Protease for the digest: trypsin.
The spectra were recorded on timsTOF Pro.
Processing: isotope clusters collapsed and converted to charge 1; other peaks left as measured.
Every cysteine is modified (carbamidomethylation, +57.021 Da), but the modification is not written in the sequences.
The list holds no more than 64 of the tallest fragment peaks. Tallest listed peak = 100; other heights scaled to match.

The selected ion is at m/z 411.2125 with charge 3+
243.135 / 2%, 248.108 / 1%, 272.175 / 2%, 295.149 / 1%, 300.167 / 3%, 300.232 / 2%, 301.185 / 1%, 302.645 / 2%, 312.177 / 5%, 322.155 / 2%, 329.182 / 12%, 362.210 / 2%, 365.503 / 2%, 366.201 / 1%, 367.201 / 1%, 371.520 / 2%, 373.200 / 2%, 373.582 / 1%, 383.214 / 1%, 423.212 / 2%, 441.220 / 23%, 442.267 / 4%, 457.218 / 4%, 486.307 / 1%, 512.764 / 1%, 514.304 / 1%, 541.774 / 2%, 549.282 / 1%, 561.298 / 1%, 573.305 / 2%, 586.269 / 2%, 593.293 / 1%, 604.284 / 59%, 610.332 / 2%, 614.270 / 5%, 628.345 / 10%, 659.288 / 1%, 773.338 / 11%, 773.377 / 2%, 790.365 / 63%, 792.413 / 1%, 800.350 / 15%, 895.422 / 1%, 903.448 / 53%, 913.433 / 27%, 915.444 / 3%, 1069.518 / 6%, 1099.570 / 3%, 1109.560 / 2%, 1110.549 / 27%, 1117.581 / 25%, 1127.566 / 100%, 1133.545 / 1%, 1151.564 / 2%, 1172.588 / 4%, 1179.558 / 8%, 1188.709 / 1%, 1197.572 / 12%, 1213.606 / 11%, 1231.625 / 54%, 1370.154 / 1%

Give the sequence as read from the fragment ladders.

In neutral form, the 3+ precursor at m/z 411.2125 has a mass of 1230.616 Da.

Reading from the C-terminal end, the y series starts at water plus a proton (19.018):
y2 312.177: +293.159 = a gap, perhaps H + R
y3 441.220: +129.043 = E
y4 604.284: +163.064 = Y
y5 790.365: +186.081 = W
y6 903.448: +113.083 = L/I
y? 1117.581: +214.133 = a gap, perhaps L/I + T
Remaining mass between the last y ion and MH+: 114.04 = N

b-ion ladder, read starting at the N-terminus, from a single proton (1.007):
b? 329.182: +328.175 = residues left unassigned
b? 442.267: +113.085 = L/I
b? 628.345: +186.078 = W

These steps get as far as N[214.133]LWYE[293.159], leaving the gaps open. I and L are not distinguished.

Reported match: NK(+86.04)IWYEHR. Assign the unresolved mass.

214.133 = K(+86.04) (calculated 214.132)
293.159 = HR (calculated 293.160)
Its calculated mass is 1230.615 Da, and the precursor gives 1230.616.

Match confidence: probable, 90%
Ion assignments:
* 295.15 = y2-NH3
* 301.19 = a2
* 302.65 = y4++
* 312.18 = y2
* 329.18 = b2
* 373.20 = y7+++
* 423.21 = y3-H2O
* 441.22 = y3
* 442.27 = b3
* 514.30 = int. K(+86.04)IW
* 586.27 = y4-H2O
* 604.28 = y4
* 610.33 = b4-H2O
* 628.35 = b4
* 773.34 = y5-NH3
* 790.37 = y5
* 903.45 = y6
* 1099.57 = y7-H2O
* 1117.58 = y7
* 1231.63 = prec